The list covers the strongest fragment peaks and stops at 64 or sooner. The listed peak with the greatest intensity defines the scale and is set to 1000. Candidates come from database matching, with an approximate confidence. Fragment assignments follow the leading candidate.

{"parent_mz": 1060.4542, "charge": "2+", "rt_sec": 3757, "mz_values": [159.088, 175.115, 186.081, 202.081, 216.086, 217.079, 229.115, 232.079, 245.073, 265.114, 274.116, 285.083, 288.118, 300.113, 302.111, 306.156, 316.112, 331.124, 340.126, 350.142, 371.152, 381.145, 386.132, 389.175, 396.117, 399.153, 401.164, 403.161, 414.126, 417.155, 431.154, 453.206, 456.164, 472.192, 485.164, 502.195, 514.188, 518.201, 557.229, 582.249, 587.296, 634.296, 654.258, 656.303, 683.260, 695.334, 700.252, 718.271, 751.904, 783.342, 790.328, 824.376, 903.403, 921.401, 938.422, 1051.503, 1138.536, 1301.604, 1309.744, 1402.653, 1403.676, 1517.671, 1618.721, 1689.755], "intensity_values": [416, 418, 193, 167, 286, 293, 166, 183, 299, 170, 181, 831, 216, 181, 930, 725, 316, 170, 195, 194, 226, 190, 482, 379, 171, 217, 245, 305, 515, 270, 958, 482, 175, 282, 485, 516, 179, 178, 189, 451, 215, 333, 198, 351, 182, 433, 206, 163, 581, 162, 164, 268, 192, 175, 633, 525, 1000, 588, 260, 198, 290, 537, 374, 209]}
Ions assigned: 453.206 [y3], 582.249 [y4], 695.334 [y5], 824.376 [y6], 938.422 [y7], 1051.503 [y8], 1138.536 [y9], 1301.604 [y10], 1402.653 [y11], 1517.671 [y12], 1618.721 [y13], 1689.755 [y14], 302.111 [b2], 431.154 [b3], 502.195 [b4], 718.271 [b6], 921.401 [y7-NH3], 700.252 [b6-H2O], 274.116 [a2], 403.161 [a3], 288.118 [int ATD], 316.112 [int DEA]
Peptide: WDEATDTYSLNELEYDR
Estimated confidence: confident, 99%
Theoretical neutral mass: 2118.9018 Da; Backbone bonds with an ion: 13 of 16; Source protein: Tail tubular protein B (gp34, A9J7C0); Species: Pseudomonas phage; Measured neutral mass: 2118.894 Da

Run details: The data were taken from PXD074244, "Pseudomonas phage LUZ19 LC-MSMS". The sample was obtained from Pseudomonas phage LUZ19. Digestion enzyme: trypsin. Instrument: impact II.